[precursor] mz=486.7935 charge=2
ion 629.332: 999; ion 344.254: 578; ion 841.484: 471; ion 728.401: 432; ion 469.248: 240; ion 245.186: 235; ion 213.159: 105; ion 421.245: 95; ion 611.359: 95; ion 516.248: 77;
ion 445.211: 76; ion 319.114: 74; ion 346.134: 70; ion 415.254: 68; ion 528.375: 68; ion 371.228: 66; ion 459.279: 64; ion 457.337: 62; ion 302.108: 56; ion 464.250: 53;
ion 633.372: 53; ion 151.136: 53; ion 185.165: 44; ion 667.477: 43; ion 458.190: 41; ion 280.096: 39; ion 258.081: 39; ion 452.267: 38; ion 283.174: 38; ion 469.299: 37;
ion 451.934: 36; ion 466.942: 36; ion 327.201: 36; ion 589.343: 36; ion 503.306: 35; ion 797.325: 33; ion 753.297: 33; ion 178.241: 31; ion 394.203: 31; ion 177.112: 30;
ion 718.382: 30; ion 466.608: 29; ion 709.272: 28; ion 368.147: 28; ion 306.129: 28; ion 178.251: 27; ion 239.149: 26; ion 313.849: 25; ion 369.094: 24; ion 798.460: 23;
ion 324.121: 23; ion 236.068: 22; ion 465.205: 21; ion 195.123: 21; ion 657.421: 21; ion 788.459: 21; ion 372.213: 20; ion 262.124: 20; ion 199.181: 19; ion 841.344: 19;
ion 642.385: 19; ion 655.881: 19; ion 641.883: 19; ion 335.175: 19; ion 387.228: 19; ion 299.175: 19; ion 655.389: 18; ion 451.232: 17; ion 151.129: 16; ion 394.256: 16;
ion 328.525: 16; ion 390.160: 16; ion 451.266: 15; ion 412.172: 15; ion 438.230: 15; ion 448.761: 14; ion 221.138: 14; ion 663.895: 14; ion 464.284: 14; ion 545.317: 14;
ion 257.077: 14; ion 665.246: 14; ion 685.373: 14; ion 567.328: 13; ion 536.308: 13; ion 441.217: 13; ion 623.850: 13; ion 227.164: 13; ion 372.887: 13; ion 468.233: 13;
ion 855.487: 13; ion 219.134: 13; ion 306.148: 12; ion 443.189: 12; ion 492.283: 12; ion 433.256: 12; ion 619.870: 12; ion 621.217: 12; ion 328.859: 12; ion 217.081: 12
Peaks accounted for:
mz,ion
245.186,y2 +LI
344.254,y3 +V
457.337,y4 +L
528.375,y5 +A
657.421,y6 +E
788.459,y7 +M
445.211,b4
516.248,b5 +A
629.332,b6 +L
728.401,b7 +V
841.484,b8 +L
185.165,int LV-CO
213.159,int LV
Call: ALMEALVLI (99%)
Mods: none
Elemental formula: C45H81N9O12S
Calculated mass: 971.5725 Da
Error: -0.1 ppm
Bond coverage: 7 of 8
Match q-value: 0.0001
Taxon: Homo sapiens
Neutral mass: 971.572 Da
Order not shown by the fragments: A1-L2

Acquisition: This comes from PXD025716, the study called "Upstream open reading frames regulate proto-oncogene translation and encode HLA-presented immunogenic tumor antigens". Sample organism: Homo sapiens. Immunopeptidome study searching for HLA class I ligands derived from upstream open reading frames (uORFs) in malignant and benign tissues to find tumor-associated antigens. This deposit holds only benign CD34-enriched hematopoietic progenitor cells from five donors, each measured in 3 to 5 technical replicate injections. Experimental condition: material: CD34-enriched hematopoietic progenitor cells from mobilized blood; clinical group: benign (no hematological malignancy); extract: HLA class I peptides (W6/32 immunoaffinity); method: nano-LC-MS/MS, Orbitrap Fusion Lumos, CID, positive. Protease digestion: not performed. MS/MS fragmentation: CID.